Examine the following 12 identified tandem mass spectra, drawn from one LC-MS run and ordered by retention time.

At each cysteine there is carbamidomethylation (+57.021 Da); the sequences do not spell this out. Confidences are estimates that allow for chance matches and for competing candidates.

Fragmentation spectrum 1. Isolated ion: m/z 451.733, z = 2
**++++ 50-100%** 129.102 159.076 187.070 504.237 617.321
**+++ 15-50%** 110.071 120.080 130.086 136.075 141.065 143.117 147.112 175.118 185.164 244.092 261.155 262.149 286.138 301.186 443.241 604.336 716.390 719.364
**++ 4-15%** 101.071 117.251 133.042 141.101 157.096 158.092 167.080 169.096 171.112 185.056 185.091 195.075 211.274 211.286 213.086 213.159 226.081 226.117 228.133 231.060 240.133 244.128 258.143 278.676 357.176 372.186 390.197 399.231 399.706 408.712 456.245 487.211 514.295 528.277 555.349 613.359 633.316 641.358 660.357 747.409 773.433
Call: DAVINENK (99%)
Modified residues: none | Chemical formula: C37H63N11O15
Ions assigned: 159.08 (a2), 617.32 (y5), 187.07 (b2), 129.10 (y1-H2O), 504.24 (y4), 261.16 (y2), 716.39 (y6), 147.11 (y1), 244.09 (int(NE)), 130.09 (y1-NH3), 143.12 (int(AV-CO)), 286.14 (b3), 185.16 (int(VI-CO)), 228.13 (int(IN)), 372.19 (y3-H2O), 171.11 (int(AV)), 390.20 (y3), 244.13 (y2-NH3), 213.16 (int(VI)), 487.21 (y4-NH3), 226.08 (int(NE-H2O)), 258.14 (a3), 357.18 (int(INE)), 456.25 (int(VINE))

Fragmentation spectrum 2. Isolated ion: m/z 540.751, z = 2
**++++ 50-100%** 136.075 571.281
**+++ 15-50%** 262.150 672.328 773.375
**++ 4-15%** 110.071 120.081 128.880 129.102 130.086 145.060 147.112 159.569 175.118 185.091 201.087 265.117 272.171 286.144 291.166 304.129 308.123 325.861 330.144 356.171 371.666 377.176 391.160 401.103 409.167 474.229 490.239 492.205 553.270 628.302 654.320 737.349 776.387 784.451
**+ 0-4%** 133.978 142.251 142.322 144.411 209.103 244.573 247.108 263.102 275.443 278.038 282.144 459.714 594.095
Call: SGYTTPPDSR (99%)
Modified residues: none | Chemical formula: C45H69N13O18
Ions assigned: 136.08 (Imm-Y), 571.28 (y5), 262.15 (y2), 773.38 (y7), 672.33 (y6), 175.12 (y1), 286.14 (y5^2+), 474.23 (y4), 265.12 (int(YT)), 308.12 (b3), 391.16 (b4-H2O), 377.18 (y3), 409.17 (b4), 553.27 (y5-H2O), 145.06 (b2), 654.32 (y6-H2O), 492.21 (b5-H2O), 459.71 (y8-H2O^2+), 247.11 (int(YT-H2O))

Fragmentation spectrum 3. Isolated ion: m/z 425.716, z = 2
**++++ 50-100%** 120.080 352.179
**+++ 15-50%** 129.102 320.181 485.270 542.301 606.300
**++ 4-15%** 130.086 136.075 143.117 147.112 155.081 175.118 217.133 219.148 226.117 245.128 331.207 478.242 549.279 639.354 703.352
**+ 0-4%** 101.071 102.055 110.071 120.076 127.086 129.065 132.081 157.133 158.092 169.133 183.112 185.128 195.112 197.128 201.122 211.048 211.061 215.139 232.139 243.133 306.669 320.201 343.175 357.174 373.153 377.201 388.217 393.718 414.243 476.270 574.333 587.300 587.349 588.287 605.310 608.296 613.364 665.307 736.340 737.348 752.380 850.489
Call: FPGAM[Oxidation]VGR (99%)
Modified residues: oxidation on M5 | Chemical formula: C37H59N11O10S
Ions assigned: 352.18 (y7^2+), 120.08 (Imm-F), 542.30 (y6-CH4SO), 606.30 (y6), 320.18 (y7-CH4SO^2+), 639.35 (y7-CH4SO), 217.13 (a2), 703.35 (y7), 155.08 (int(PG)), 549.28 (y5), 226.12 (int(PGA)), 175.12 (y1), 478.24 (y4), 245.13 (b2), 331.21 (y3), 232.14 (y2), 393.72 (parent-CH4SO^2+), 414.24 (y4-CH4SO), 127.09 (int(PG-CO)), 129.07 (int(GA)), 101.07 (int(GA-CO)), 158.09 (y1-NH3), 373.15 (int(PGAM[Oxidation]))

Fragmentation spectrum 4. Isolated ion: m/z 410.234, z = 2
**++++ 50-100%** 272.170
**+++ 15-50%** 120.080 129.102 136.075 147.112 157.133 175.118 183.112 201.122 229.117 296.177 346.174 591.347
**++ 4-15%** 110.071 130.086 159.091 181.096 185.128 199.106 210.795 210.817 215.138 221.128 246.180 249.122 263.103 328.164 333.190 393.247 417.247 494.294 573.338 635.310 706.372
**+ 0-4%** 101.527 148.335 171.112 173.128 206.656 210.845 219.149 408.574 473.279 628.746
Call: LDPTFVK (99%)
Modified residues: none | Chemical formula: C39H62N8O11
Ions assigned: 591.35 (y5), 201.12 (a2), 120.08 (Imm-F), 346.17 (int(PTF)), 296.18 (y5^2+), 229.12 (b2), 147.11 (y1), 129.10 (y1-H2O), 494.29 (y4), 328.16 (int(PTF-H2O)), 393.25 (y3), 130.09 (y1-NH3), 246.18 (y2), 706.37 (y6), 573.34 (y5-H2O)

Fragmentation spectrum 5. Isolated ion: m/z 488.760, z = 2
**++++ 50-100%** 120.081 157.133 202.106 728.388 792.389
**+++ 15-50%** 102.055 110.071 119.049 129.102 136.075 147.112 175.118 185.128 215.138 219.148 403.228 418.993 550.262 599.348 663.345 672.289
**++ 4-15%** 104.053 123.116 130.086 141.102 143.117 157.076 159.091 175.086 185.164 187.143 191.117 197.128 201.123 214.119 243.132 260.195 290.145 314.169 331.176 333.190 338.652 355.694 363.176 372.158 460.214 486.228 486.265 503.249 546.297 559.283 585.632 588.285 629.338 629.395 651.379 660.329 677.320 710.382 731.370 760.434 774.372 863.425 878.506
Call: ALELM[Oxidation]LDR (99%)
Modified residues: oxidation on M5 | Chemical formula: C41H73N11O14S
Ions assigned: 157.13 (a2), 728.39 (y6-CH4SO), 792.39 (y6), 185.13 (b2), 175.12 (y1), 599.35 (y5-CH4SO), 663.35 (y5), 102.06 (Imm-E), 403.23 (y3), 550.26 (y4), 486.27 (y4-CH4SO), 774.37 (y6-H2O), 314.17 (b3), 290.15 (y2), 503.25 (int(LELM[Oxidation])), 104.05 (Imm-M)

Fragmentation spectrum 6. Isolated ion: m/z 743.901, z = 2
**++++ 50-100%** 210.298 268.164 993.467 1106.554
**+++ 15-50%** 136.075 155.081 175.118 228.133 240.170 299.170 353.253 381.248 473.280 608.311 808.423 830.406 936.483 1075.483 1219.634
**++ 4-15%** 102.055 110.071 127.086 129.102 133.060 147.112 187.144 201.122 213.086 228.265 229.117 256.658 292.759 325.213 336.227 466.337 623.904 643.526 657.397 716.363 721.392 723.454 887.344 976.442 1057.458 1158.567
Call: GPLIIYNQDQGIR (99%)
Modified residues: none | Chemical formula: C66H107N19O20
Ions assigned: 1106.55 (y9), 993.47 (y8), 268.16 (b3), 353.25 (a4), 155.08 (b2), 1219.63 (y10), 136.08 (Imm-Y), 175.12 (y1), 381.25 (b4), 473.28 (y4), 299.17 (int(QGI)), 240.17 (a3), 830.41 (y7), 657.40 (b6), 127.09 (a2), 976.44 (y8-NH3), 716.36 (y6)

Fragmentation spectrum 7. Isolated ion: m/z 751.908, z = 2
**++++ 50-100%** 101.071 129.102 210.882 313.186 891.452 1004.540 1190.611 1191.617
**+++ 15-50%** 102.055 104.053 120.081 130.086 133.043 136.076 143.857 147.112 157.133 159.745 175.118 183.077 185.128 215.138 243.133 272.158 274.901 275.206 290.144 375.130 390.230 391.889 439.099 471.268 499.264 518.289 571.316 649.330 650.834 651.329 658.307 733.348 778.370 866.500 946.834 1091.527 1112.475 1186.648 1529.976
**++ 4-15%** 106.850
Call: IAQWLLEMGADKK (99%)
Modified residues: none | Chemical formula: C68H111N17O19S
Ions assigned: 891.45 (y8), 1004.54 (y9), 101.07 (Imm-Q), 313.19 (b3), 1191.62 (y10 isotope), 1190.61 (y10), 129.10 (y1-H2O), 649.33 (y6), 157.13 (a2), 651.33 (y11-NH3^2+), 185.13 (b2), 778.37 (y7), 243.13 (int(LE)), 275.21 (y2), 499.26 (b4), 650.83 (y11-H2O^2+), 147.11 (y1), 390.23 (y3), 130.09 (y1-NH3), 215.14 (int(LE-CO)), 471.27 (a4), 518.29 (y5), 375.13 (int(MGAD)), 104.05 (Imm-M), 102.06 (Imm-E)

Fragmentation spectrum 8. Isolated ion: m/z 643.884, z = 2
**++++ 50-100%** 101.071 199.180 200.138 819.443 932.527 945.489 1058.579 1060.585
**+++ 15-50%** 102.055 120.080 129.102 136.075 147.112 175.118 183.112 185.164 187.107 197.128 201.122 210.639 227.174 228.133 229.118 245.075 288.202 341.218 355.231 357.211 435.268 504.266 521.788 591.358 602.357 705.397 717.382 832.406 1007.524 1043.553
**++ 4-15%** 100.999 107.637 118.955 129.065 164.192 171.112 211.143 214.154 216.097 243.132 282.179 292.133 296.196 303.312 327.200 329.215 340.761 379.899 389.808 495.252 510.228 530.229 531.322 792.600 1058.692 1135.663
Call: LIQINNGVFIR (99%)
Modified residues: none | Chemical formula: C59H99N17O15
Ions assigned: 199.18 (a2), 1060.59 (y9), 819.44 (y7), 932.53 (y8), 101.07 (Imm-Q), 175.12 (y1), 705.40 (y6), 120.08 (Imm-F), 435.27 (y3), 227.17 (b2), 1043.55 (y9-NH3), 355.23 (b3), 591.36 (y5), 288.20 (y2)

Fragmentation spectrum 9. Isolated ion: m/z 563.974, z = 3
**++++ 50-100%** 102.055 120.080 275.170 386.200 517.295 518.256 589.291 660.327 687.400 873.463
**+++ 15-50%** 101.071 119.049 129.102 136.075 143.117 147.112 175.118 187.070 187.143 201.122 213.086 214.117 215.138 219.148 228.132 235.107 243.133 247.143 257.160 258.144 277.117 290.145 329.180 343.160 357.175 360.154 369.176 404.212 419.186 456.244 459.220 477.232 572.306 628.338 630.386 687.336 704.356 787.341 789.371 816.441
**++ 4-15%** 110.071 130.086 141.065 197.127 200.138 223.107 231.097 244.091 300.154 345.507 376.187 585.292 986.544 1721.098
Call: VFETINLGEGLIEQK (99%)
Modified residues: none | Chemical formula: C76H124N18O25
Ions assigned: 687.40 (y6), 120.08 (Imm-F), 102.06 (Imm-E), 517.30 (y4), 873.46 (y8), 386.20 (y3-H2O), 275.17 (y2), 219.15 (a2), 247.14 (b2), 404.21 (y3), 258.14 (y2-NH3), 129.10 (y1-H2O), 704.36 (b6), 329.18 (int(TIN)), 459.22 (b4-H2O), 243.13 (int(IE)), 147.11 (y1), 257.16 (y2-H2O), 187.07 (int(GE)), 477.23 (b4), 357.18 (int(LGEG)), 101.07 (Imm-Q), 572.31 (b5-H2O), 816.44 (y7), 228.13 (int(IN)), 213.09 (int(ET-H2O)), 215.14 (int(TI)), 187.14 (int(TI-CO)), 687.34 (b6-NH3), 277.12 (int(FE)), 130.09 (y1-NH3), 244.09 (int(GEG)), 197.13 (int(TI-H2O)), 986.54 (y9), 300.15 (int(LGE)), 376.19 (b3), 231.10 (int(ET)), 200.14 (int(IN-CO))

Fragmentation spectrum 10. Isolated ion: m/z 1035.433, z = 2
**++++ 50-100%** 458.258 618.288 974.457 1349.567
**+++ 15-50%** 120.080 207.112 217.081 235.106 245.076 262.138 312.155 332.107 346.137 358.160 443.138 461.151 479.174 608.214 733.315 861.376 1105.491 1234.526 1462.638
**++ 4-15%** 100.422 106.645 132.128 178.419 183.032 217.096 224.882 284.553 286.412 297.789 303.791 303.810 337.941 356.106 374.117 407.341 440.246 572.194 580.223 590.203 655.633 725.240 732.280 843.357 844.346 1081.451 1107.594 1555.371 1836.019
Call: FSEDEIDEMLQDCPVDK (99%)
Modified residues: only the fixed ones | Chemical formula: C86H132N20O35S2
Ions assigned: 1349.57 (y11), 458.26 (y4), 974.46 (y8), 618.29 (y5), 733.32 (y6), 861.38 (y7), 1105.49 (y9), 245.08 (int(ED)), 262.14 (y2), 1462.64 (y12), 608.21 (b5), 461.15 (int(SEDE)), 1234.53 (y10), 120.08 (Imm-F), 479.17 (b4), 235.11 (b2), 207.11 (a2), 217.08 (int(SE)), 312.16 (int(PVD)), 346.14 (b3-H2O), 358.16 (int(DEI)), 332.11 (int(SED)), 356.11 (int(EDE-H2O)), 440.25 (y4-H2O), 843.36 (y7-H2O), 580.22 (a5), 590.20 (b5-H2O), 844.35 (y7-NH3), 374.12 (int(EDE)), 217.10 (b2-H2O)

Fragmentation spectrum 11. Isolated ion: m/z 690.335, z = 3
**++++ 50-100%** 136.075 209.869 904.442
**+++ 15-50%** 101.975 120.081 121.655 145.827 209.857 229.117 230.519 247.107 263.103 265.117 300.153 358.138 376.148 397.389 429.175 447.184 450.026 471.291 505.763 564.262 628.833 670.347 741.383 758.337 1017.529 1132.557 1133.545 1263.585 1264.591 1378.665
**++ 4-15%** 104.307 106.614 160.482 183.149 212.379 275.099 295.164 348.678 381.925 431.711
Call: EYTAVELMDLYAGESHLK (90%)
Modified residues: none | Chemical formula: C92H141N21O31S
Ions assigned: 136.08 (Imm-Y), 904.44 (y8), 741.38 (y7), 670.35 (y6), 265.12 (a2), 229.12 (int(VE)), 376.15 (b3-H2O), 1264.59 (y11 isotope), 1017.53 (y9), 1132.56 (y10), 1263.59 (y11), 564.26 (b5), 447.18 (b4-H2O), 300.15 (int(AVE)), 275.10 (b2-H2O)

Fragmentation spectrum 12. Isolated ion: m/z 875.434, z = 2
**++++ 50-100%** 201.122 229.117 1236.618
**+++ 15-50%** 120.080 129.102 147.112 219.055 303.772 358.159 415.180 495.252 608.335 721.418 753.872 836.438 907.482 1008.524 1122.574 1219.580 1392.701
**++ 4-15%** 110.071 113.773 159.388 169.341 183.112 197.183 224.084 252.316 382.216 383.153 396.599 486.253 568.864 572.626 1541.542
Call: DLEGVNNTADLLNSFK (99%)
Modified residues: none | Chemical formula: C75H120N20O28
Ions assigned: 201.12 (a2), 1236.62 (y11), 229.12 (b2), 415.18 (b4), 1392.70 (y13), 1008.52 (y9), 495.25 (y4), 608.34 (y5), 358.16 (b3), 1219.58 (y11-NH3), 907.48 (y8), 721.42 (y6), 836.44 (y7), 147.11 (y1), 129.10 (y1-H2O), 1122.57 (y10), 120.08 (Imm-F)

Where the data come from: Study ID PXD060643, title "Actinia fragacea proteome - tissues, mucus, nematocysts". The sample material stems from Actinia fragacea. Sample details: extract: SDT buffer protein extract, trypsin digest. Protein cleavage by trypsin. Instrument: Q Exactive HF.